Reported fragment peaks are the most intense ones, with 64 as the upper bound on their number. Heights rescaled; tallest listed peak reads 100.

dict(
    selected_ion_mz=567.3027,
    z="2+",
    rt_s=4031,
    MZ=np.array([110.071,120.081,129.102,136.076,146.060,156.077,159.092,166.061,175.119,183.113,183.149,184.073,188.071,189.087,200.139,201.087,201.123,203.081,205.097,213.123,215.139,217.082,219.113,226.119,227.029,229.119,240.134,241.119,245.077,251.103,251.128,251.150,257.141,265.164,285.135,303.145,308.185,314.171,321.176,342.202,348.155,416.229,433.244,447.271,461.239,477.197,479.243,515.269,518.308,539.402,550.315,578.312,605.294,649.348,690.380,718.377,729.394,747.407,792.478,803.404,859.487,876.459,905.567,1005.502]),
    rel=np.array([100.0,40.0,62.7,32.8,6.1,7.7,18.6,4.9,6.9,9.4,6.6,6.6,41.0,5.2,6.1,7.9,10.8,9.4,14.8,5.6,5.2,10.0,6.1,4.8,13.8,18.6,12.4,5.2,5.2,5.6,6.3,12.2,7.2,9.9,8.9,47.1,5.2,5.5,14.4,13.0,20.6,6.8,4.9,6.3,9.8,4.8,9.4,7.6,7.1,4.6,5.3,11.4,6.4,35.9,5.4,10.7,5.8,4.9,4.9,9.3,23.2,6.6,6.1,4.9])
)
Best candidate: KEFAEILHF
P(correct): 99%
Formula: C55H80N12O14 | Calculated mass: 1132.5917 Da | Mass error: -0.7 ppm | Intensity explained: 37% | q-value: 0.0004 | Protein match: CYFIP-related Rac1 interactor A (CYRIA, Q9H0Q0) | Position in protein: 129-137 | Organism: Homo sapiens | Precursor neutral mass: 1132.591 Da | Order taken from the database: A4-E5, H8-F9
Matched peaks:
303.145 → y2
416.229 → y3
265.164 → y4²⁺
729.394 → y6
876.459 → y7
1005.502 → y8
605.294 → b5
718.377 → b6
285.135 → y2-H2O
240.134 → b2-H2O
241.119 → b2-NH3
690.380 → a6
314.171 → internal AEI
348.155 → internal EFA
461.239 → internal FAEI
477.197 → internal EFAE
110.071 → immonium H
120.081 → immonium F

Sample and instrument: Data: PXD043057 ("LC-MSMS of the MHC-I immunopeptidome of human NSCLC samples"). Sample organism: Homo sapiens. Sample details: material: lung tumor tissue; clinical group: non-small cell lung carcinoma; extract: MHC class I immunoprecipitation (W6/32), eluted peptides. Data were acquired on peptides that had not been treated with a protease. The measurements were made on orbitrap.